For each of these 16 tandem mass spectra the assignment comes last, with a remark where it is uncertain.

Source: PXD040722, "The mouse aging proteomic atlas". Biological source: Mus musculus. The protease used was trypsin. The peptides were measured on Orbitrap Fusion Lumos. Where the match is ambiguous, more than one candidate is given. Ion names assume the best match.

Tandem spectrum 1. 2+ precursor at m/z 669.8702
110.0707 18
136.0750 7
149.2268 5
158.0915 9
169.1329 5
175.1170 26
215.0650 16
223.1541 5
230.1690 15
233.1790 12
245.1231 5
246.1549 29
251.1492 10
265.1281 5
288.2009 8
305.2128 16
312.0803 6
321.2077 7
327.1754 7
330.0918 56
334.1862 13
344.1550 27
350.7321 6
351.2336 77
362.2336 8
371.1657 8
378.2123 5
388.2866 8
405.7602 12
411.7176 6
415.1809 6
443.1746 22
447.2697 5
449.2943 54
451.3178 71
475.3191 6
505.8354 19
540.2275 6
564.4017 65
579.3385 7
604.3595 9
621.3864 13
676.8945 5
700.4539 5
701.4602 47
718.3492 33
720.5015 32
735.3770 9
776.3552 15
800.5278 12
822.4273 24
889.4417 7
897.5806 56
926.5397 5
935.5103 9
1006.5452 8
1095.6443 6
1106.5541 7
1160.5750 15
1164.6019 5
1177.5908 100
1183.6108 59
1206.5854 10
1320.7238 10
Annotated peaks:
m/z 158.0915: y1-NH3
m/z 175.1170: y1
m/z 245.1231: y2-NH3
m/z 305.2128: intact tag
m/z 362.2336: b1
m/z 475.3191: b2
m/z 604.3595: b3
m/z 718.3492: y6-NH3
m/z 735.3770: y6
m/z 822.4273: b4
m/z 935.5103: b5
m/z 1006.5452: b6
m/z 1164.6019: b8
Interpretation: [TMTpro]-GLEW[Dioxidation]IAASR
Reliability: 40%
Close rivals: -

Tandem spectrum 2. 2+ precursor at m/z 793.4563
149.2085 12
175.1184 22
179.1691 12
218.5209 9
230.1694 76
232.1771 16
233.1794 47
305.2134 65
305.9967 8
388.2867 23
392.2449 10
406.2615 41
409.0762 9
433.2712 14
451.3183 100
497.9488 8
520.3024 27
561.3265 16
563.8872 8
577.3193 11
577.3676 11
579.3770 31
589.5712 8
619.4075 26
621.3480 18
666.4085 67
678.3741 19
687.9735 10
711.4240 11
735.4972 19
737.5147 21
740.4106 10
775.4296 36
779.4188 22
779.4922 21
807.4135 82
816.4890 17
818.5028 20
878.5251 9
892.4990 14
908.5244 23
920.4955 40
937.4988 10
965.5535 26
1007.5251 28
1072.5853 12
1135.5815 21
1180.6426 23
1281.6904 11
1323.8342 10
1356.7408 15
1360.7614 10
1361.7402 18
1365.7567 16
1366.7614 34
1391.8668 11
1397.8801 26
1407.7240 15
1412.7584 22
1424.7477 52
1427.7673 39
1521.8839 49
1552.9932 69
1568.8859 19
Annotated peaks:
m/z 305.2134: intact tag
m/z 406.2615: b1
m/z 451.3183: y1
m/z 520.3024: b2
m/z 579.3770: y2
m/z 621.3480: b3
m/z 666.4085: y3
m/z 678.3741: b4
m/z 779.4188: a5
m/z 779.4922: y4
m/z 807.4135: b5
m/z 892.4990: a6
m/z 908.5244: y5
m/z 920.4955: b6
m/z 965.5535: y6
m/z 1007.5251: b7
m/z 1135.5815: b8
m/z 1180.6426: y8
Interpretation: [TMTpro]-TNTGEISQK[TMTpro]
Reliability: 99%
Close rivals: -

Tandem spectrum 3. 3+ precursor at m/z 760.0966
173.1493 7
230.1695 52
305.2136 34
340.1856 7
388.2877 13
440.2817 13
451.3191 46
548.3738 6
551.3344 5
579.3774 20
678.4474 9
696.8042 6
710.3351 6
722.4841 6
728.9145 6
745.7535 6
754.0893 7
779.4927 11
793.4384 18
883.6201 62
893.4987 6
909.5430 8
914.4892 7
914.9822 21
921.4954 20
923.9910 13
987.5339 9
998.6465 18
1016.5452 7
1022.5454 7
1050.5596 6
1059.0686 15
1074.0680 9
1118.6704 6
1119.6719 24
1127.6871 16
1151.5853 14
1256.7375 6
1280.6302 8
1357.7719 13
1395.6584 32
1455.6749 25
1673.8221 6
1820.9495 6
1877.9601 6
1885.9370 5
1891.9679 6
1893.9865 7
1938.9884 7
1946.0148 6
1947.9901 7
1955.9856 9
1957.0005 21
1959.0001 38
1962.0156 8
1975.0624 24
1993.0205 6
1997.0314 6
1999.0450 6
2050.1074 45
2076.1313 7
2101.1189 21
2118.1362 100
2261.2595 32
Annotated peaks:
m/z 305.2136: intact tag
m/z 451.3191: y1
m/z 754.0893: prec-H2O^3
m/z 793.4384: b4
m/z 883.6201: y2
m/z 893.4987: a5
m/z 914.4892: b10^2
m/z 921.4954: b5
m/z 998.6465: y3
m/z 1022.5454: b6
m/z 1127.6871: y4
m/z 1151.5853: b7
m/z 1256.7375: y5
m/z 1280.6302: b8
m/z 1357.7719: y6
m/z 1395.6584: b9
Interpretation: [TMTpro]-E[Dehydrated]LTYQTEEDK[TMTpro]K[TMTpro]
Reliability: 70%
Close rivals: [TMTpro]-ELT[Dehydrated]YQTEEDK[TMTpro]K[TMTpro] [15%]
Same sequence; the site is what is uncertain.

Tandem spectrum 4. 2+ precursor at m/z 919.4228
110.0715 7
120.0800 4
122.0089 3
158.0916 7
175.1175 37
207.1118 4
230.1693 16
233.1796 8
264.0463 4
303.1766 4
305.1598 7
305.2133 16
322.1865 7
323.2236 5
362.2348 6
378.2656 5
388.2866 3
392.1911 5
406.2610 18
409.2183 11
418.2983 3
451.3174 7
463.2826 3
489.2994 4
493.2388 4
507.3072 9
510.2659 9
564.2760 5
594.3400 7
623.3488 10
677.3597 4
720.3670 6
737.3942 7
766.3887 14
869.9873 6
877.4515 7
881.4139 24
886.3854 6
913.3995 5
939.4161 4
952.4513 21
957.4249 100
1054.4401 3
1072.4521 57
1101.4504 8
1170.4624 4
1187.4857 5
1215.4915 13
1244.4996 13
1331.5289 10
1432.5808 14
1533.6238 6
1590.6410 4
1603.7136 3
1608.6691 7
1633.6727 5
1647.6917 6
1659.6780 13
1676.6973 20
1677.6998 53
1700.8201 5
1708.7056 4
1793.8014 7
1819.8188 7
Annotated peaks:
m/z 120.0800: immonium F
m/z 158.0916: y1-NH3
m/z 175.1175: y1
m/z 264.0463: internal C[+45.9877]N
m/z 305.1598: y2-NH3
m/z 305.2133: intact tag
m/z 322.1865: y2
m/z 378.2656: a1
m/z 392.1911: y3-NH3
m/z 406.2610: b1
m/z 409.2183: y3
m/z 489.2994: b2-H2O
m/z 493.2388: y4-NH3
m/z 507.3072: b2
m/z 510.2659: y4
m/z 594.3400: b3
m/z 623.3488: y5
m/z 720.3670: y6-NH3
m/z 737.3942: y6
m/z 766.3887: b5
m/z 881.4139: b6
m/z 886.3854: y7
m/z 939.4161: y8-H2O
m/z 952.4513: b7
m/z 957.4249: y8
m/z 1054.4401: y9-H2O
m/z 1072.4521: y9
m/z 1101.4504: b8
m/z 1170.4624: y10-NH3
m/z 1187.4857: y10
m/z 1215.4915: b9
m/z 1244.4996: y11
m/z 1331.5289: y12
m/z 1432.5808: y13
Interpretation: [+304.2071]-TTSGDDAC[+45.9877]NLTSFR
Reliability: 90%
Close rivals: -

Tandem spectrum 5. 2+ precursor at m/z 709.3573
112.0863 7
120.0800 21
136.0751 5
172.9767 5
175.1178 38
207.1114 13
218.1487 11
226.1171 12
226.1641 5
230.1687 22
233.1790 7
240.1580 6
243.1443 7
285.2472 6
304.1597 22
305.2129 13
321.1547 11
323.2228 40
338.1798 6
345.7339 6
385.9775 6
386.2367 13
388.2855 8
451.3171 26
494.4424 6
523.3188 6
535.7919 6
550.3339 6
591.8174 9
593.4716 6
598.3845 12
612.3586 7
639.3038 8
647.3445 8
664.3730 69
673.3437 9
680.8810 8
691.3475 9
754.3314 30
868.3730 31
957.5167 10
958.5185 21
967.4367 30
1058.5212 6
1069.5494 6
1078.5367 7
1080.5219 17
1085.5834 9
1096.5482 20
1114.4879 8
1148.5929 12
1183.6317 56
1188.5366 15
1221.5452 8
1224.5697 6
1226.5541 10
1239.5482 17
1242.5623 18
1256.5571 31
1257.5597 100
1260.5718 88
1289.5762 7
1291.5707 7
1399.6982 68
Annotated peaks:
m/z 112.0863: immonium R-NH3
m/z 136.0751: immonium Y
m/z 175.1178: y1
m/z 305.2129: intact tag
m/z 321.1547: y2-NH3
m/z 338.1798: y2
m/z 550.3339: y4
m/z 639.3038: b4
m/z 647.3445: y5-NH3
m/z 664.3730: y5
m/z 754.3314: b5
m/z 868.3730: b6
m/z 967.4367: b7
m/z 1080.5219: b8
m/z 1226.5541: b9-NH3
Interpretation: [TMTpro]-GGGM[Dioxidation]DNVLYR
Reliability: 85%
Close rivals: -

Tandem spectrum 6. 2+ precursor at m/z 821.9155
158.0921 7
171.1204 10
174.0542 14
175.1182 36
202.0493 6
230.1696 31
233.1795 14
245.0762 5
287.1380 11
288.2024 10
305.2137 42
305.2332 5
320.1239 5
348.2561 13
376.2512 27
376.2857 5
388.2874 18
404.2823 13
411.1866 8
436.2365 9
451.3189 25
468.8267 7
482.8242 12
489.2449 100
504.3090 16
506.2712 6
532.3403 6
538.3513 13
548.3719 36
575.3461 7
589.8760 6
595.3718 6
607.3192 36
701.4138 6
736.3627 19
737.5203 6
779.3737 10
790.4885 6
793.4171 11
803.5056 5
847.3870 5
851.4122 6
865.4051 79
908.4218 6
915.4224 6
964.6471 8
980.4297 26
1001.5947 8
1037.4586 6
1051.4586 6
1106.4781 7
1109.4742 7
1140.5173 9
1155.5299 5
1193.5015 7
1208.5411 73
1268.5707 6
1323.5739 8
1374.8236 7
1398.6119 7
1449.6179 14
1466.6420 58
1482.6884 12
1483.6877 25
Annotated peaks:
m/z 305.2137: intact tag
m/z 348.2561: a1
m/z 376.2512: b1
m/z 451.3189: y1
m/z 504.3090: b2
m/z 538.3513: y2
m/z 575.3461: b3
m/z 701.4138: y3
m/z 793.4171: b4
m/z 1051.4586: y5-NH3
Interpretation: [+304.2071]-AQAW[+31.9898]C[+45.9877]YSK[+304.2071]
Reliability: 40%
Close rivals: -

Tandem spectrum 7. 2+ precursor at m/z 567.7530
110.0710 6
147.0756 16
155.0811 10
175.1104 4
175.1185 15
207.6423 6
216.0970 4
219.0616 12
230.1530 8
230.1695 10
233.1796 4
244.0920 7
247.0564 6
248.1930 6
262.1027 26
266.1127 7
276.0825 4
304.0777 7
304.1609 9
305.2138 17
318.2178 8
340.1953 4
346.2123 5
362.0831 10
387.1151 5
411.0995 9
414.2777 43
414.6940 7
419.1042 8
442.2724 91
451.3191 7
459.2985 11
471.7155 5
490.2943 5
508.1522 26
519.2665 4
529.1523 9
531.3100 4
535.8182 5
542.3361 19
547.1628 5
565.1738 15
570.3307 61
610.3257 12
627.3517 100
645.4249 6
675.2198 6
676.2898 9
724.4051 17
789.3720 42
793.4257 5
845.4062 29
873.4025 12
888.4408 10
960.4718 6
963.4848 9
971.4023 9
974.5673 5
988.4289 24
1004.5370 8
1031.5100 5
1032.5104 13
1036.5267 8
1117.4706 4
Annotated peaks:
m/z 110.0710: immonium H
m/z 147.0756: y1
m/z 155.0811: internal GP
m/z 219.0616: internal PC[+45.9877]-CO
m/z 244.0920: y2-H2O
m/z 247.0564: internal PC[+45.9877]
m/z 262.1027: y2
m/z 304.0777: internal GPC[+45.9877]
m/z 305.2138: intact tag
m/z 362.0831: internal PC[+45.9877]D
m/z 411.0995: y3
m/z 414.2777: a1
m/z 419.1042: internal GPC[+45.9877]D
m/z 442.2724: b1
m/z 508.1522: y4
m/z 542.3361: a2
m/z 547.1628: y5-H2O
m/z 565.1738: y5
m/z 570.3307: b2
m/z 610.3257: b3-NH3
m/z 627.3517: b3
m/z 675.2198: y6-H2O
m/z 724.4051: b4
m/z 845.4062: a5
m/z 873.4025: b5
m/z 971.4023: b6-NH3
m/z 988.4289: b6
Interpretation: [+304.2071]-HQGPC[+45.9877]DQ
Reliability: 80%
Close rivals: -

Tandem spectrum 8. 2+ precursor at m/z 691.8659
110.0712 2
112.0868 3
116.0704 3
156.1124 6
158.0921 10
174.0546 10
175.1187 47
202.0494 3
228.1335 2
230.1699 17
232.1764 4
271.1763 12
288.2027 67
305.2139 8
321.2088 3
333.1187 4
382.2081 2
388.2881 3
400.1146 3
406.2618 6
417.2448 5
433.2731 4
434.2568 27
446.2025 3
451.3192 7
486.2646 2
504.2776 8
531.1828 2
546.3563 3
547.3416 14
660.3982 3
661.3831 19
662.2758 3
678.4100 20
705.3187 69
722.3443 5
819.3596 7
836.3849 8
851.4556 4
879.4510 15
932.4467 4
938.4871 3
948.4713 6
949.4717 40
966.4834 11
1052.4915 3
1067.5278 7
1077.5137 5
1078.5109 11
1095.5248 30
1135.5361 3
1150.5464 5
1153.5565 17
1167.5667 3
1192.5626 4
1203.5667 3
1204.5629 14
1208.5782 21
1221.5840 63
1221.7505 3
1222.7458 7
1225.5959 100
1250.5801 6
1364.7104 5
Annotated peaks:
m/z 112.0868: immonium R-NH3
m/z 158.0921: y1-NH3
m/z 175.1187: y1
m/z 228.1335: internal LN
m/z 271.1763: y2-NH3
m/z 288.2027: y2
m/z 305.2139: intact tag
m/z 333.1187: internal NW[Dioxidation]
m/z 406.2618: a1
m/z 417.2448: y3
m/z 434.2568: b1
m/z 446.2025: internal LNW[Dioxidation]
m/z 486.2646: y4-H2O
m/z 504.2776: y4
m/z 547.3416: b2
m/z 661.3831: b3
m/z 705.3187: y5-NH3
m/z 722.3443: y5
m/z 819.3596: y6-NH3
m/z 836.3849: y6
m/z 851.4556: a4
m/z 879.4510: b4
m/z 932.4467: y7-NH3
m/z 938.4871: a5
m/z 948.4713: b5-H2O
m/z 949.4717: y7
m/z 966.4834: b5
m/z 1067.5278: a6
m/z 1077.5137: b6-H2O
m/z 1095.5248: b6
Interpretation: [TMTpro]-ELNW[Dioxidation]SELR
Reliability: 90%
Close rivals: -

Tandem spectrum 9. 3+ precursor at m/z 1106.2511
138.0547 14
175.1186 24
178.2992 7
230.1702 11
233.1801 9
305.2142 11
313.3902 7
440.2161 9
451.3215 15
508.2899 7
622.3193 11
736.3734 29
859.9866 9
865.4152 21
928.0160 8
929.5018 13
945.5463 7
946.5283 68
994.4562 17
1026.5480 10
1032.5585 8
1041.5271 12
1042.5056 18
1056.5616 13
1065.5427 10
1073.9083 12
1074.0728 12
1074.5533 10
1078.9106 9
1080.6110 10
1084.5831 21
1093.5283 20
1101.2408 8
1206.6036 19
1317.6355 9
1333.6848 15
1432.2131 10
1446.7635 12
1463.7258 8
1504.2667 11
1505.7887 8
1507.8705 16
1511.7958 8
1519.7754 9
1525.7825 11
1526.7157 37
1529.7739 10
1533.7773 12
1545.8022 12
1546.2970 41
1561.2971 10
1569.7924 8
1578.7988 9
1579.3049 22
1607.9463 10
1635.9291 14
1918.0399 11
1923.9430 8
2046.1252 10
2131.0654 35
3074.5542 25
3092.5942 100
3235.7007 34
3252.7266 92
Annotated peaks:
m/z 175.1186: y1
m/z 305.2142: intact tag
m/z 736.3734: y6
m/z 865.4152: y7
m/z 929.5018: b5-NH3
m/z 946.5283: b5
m/z 994.4562: y8
m/z 1084.5831: prec-CH4SO^3
m/z 1093.5283: y9
m/z 1206.6036: y10
m/z 1317.6355: y11-NH3
m/z 1507.8705: b7
m/z 1533.7773: y13
m/z 1635.9291: b8
m/z 2046.1252: b12-CH4SO
Interpretation: [TMTpro]-RLQEDK[TMTpro]EQM[Oxidation]AQQLVEETQGFQR picked at isotope +1
Reliability: 90%
Close rivals: -

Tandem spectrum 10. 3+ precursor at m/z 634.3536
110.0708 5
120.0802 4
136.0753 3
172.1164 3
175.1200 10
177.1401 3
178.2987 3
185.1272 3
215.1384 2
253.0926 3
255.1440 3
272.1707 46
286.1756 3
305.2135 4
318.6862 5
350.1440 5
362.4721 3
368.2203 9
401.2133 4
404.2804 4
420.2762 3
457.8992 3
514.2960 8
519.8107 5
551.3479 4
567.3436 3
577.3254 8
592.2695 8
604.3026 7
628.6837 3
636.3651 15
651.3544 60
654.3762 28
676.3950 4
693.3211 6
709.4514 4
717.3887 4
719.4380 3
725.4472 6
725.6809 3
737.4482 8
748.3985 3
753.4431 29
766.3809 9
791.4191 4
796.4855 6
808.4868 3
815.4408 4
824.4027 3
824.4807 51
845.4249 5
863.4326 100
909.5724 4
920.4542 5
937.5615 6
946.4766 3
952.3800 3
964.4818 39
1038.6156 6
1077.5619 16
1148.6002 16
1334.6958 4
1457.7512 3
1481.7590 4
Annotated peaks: no assignments
Interpretation: not identified

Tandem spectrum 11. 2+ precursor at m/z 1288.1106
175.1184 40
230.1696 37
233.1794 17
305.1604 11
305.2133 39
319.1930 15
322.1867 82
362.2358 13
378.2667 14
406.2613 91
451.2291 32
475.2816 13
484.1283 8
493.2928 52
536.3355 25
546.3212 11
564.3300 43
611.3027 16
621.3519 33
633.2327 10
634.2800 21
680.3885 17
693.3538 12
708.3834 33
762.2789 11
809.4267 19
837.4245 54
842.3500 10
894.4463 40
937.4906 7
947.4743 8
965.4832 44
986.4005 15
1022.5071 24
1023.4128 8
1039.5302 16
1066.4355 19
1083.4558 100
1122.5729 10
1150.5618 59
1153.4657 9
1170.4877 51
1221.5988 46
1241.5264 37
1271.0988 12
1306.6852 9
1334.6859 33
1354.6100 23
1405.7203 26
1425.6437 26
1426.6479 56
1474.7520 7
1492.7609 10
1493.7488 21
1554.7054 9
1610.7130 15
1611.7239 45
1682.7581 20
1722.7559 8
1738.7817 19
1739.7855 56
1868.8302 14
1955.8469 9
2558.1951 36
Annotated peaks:
m/z 175.1184: y1
m/z 305.1604: y2-NH3
m/z 305.2133: intact tag
m/z 322.1867: y2
m/z 378.2667: a1
m/z 406.2613: b1
m/z 451.2291: y3
m/z 475.2816: b2-H2O
m/z 493.2928: b2
m/z 536.3355: a3
m/z 546.3212: b3-H2O
m/z 564.3300: b3
m/z 621.3519: b4
m/z 633.2327: internal PGSC[+45.9877]LE
m/z 680.3885: a5
m/z 693.3538: y5
m/z 708.3834: b5
m/z 809.4267: a6
m/z 837.4245: b6
m/z 842.3500: y6
m/z 894.4463: b7
m/z 937.4906: a8
m/z 947.4743: b8-H2O
m/z 965.4832: b8
m/z 986.4005: y8
m/z 1022.5071: b9
m/z 1066.4355: y9-NH3
m/z 1083.4558: y9
m/z 1122.5729: a10
m/z 1150.5618: b10
m/z 1153.4657: y10-NH3
m/z 1170.4877: y10
m/z 1221.5988: b11
m/z 1241.5264: y11
m/z 1306.6852: a12
m/z 1334.6859: b12
m/z 1354.6100: y12
m/z 1405.7203: b13
m/z 1425.6437: y13
m/z 1474.7520: b14-H2O
m/z 1492.7609: b14
m/z 1610.7130: y15
m/z 1738.7817: y17
Interpretation: [+304.2071]-TSAGSEGAGQALASPGSC[+45.9877]LEEFR
Reliability: 90%
Close rivals: -

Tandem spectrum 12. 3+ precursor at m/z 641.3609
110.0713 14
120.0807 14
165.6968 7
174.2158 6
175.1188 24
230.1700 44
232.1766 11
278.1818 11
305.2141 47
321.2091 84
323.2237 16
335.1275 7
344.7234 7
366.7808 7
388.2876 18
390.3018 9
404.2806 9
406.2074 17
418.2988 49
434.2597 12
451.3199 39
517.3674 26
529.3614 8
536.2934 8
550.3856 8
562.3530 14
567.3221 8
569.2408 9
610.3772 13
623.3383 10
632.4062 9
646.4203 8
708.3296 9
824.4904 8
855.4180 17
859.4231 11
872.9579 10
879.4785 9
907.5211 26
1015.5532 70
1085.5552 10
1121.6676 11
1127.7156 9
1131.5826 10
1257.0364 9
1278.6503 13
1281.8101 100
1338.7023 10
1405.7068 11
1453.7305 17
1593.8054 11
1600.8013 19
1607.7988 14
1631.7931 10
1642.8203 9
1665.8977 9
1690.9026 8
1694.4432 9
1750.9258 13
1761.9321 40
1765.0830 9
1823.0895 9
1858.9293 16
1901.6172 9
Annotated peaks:
m/z 120.0807: immonium F
m/z 175.1188: y1
m/z 305.2141: intact tag
m/z 390.3018: a1
m/z 418.2988: b1
m/z 517.3674: b2
m/z 907.5211: b5
m/z 1015.5532: y6
m/z 1405.7068: y9
Interpretation: [TMTpro]-LVQFDTSM[Dioxidation]K[TMTpro]GR
Reliability: 85%
Close rivals: -

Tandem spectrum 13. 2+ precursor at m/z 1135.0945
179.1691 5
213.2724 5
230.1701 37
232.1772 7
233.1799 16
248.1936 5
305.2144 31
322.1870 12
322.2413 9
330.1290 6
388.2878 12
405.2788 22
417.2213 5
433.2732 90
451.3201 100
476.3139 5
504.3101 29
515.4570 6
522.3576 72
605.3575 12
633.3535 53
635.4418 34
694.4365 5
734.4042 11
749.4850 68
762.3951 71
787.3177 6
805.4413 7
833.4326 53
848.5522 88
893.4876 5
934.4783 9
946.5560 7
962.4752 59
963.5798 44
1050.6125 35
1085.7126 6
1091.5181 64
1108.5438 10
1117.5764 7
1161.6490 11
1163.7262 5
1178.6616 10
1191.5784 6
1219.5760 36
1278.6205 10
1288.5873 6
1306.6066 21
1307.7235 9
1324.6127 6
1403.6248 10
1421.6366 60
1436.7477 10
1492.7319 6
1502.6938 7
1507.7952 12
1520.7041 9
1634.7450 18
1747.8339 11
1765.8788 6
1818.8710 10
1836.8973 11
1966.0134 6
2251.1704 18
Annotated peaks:
m/z 305.2144: intact tag
m/z 330.1290: internal AEE
m/z 405.2788: a1
m/z 433.2732: b1
m/z 451.3201: y1
m/z 476.3139: a2
m/z 504.3101: b2
m/z 522.3576: y2
m/z 605.3575: a3
m/z 633.3535: b3
m/z 635.4418: y3
m/z 734.4042: a4
m/z 749.4850: y4
m/z 762.3951: b4
m/z 805.4413: a5
m/z 833.4326: b5
m/z 848.5522: y5
m/z 934.4783: a6
m/z 946.5560: y6-NH3
m/z 962.4752: b6
m/z 963.5798: y6
m/z 1050.6125: y7
m/z 1091.5181: b7
m/z 1161.6490: y8-NH3
m/z 1178.6616: y8
m/z 1191.5784: a8
m/z 1219.5760: b8
m/z 1278.6205: a9
m/z 1288.5873: b9-H2O
m/z 1306.6066: b9
m/z 1307.7235: y9
m/z 1403.6248: b10-H2O
m/z 1421.6366: b10
m/z 1436.7477: y10
m/z 1502.6938: b11-H2O
m/z 1507.7952: y11
m/z 1520.7041: b11
m/z 1634.7450: b12
m/z 1747.8339: b13
m/z 1765.8788: y13
m/z 1818.8710: b14
Interpretation: [TMTpro]-QAEEAEEQSN[Deamidated]VNLAK[TMTpro]
Reliability: 99%
Close rivals: -

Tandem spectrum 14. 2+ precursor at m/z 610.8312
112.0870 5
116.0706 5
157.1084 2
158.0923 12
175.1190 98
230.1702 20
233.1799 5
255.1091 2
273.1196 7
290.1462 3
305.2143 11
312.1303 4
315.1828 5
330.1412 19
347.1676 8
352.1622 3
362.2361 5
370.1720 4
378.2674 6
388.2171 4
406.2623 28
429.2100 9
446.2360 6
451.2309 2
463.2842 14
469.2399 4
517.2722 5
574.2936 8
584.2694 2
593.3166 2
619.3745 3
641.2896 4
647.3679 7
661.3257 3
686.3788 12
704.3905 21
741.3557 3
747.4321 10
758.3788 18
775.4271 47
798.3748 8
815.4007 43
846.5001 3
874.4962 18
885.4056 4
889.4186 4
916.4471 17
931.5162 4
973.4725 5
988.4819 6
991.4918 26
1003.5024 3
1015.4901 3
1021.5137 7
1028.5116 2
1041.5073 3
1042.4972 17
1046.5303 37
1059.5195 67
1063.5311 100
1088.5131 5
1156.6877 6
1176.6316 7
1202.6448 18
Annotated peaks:
m/z 112.0870: immonium R-NH3
m/z 157.1084: y1-H2O
m/z 158.0923: y1-NH3
m/z 175.1190: y1
m/z 273.1196: y2-NH3
m/z 290.1462: y2
m/z 305.2143: intact tag
m/z 330.1412: y3-NH3
m/z 347.1676: y3
m/z 378.2674: a1
m/z 406.2623: b1
m/z 429.2100: y4-NH3
m/z 446.2360: y4
m/z 463.2842: b2
m/z 469.2399: internal PSGAVG
m/z 517.2722: y5
m/z 574.2936: y6
m/z 619.3745: a4
m/z 647.3679: b4
m/z 661.3257: y7
m/z 686.3788: b5-H2O
m/z 704.3905: b5
m/z 741.3557: y8-NH3
m/z 747.4321: a6
m/z 758.3788: y8
m/z 775.4271: b6
m/z 798.3748: y9-NH3
m/z 815.4007: y9
m/z 846.5001: a7
m/z 874.4962: b7
m/z 931.5162: b8
Interpretation: [TMTpro]-TGPSGAVGDR
Reliability: 99%
Close rivals: -

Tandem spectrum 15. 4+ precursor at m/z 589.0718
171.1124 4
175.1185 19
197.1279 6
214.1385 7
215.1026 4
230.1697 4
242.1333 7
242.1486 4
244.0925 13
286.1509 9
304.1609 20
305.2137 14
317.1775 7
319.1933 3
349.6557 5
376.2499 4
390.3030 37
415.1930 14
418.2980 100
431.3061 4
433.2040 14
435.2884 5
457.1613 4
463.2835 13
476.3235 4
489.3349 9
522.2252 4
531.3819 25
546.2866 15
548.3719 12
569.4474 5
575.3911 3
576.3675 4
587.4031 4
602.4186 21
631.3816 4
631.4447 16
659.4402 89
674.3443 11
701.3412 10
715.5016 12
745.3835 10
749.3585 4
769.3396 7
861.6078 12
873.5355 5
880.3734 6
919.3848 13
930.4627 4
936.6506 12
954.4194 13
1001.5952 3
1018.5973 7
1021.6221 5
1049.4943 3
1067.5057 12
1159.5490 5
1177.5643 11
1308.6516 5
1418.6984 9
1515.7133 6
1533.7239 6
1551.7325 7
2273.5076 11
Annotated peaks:
m/z 171.1124: internal IG
m/z 175.1185: y1
m/z 215.1026: internal VD
m/z 242.1486: internal QI
m/z 244.0925: internal DQ
m/z 286.1509: y2-H2O
m/z 304.1609: y2
m/z 305.2137: intact tag
m/z 349.6557: y5^2
m/z 390.3030: a1
m/z 418.2980: b1
m/z 457.1613: y3
m/z 531.3819: b2
m/z 631.4447: a4
m/z 659.4402: b4
m/z 769.3396: y6
m/z 873.5355: b6
m/z 880.3734: y7-NH3
m/z 1001.5952: b7
Interpretation: [TMTpro]-IIGAVDQIQLTQAQLEER plus an aluminium ion in place of three protons (+23.958 Da), site not determined
Reliability: 90%
Close rivals: -

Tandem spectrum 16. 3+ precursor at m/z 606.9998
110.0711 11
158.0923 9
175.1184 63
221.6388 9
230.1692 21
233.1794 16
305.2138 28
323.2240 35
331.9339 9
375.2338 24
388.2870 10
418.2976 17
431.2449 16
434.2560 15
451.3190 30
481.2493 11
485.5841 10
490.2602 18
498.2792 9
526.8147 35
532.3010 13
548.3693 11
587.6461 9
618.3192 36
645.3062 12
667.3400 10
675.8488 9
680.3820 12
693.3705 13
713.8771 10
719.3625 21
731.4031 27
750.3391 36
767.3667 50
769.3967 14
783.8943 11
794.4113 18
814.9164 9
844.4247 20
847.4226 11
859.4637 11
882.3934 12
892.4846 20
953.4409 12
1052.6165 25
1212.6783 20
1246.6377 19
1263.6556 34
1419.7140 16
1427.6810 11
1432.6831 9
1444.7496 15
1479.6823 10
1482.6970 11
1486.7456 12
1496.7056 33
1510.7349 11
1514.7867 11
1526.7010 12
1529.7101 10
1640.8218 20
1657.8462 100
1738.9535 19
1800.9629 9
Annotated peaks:
m/z 158.0923: y1-NH3
m/z 175.1184: y1
m/z 305.2138: intact tag
m/z 375.2338: y3
m/z 434.2560: b1
m/z 526.8147: b4^2
m/z 693.3705: y9^2
m/z 713.8771: b7-H2O^2
m/z 750.3391: y6-NH3
m/z 767.3667: y6
m/z 882.3934: y7
m/z 1052.6165: b4
m/z 1444.7496: b7
Interpretation: [TMTpro]-EK[TMTpro]ADW[Dioxidation]SSLSR
Reliability: 85%
Close rivals: -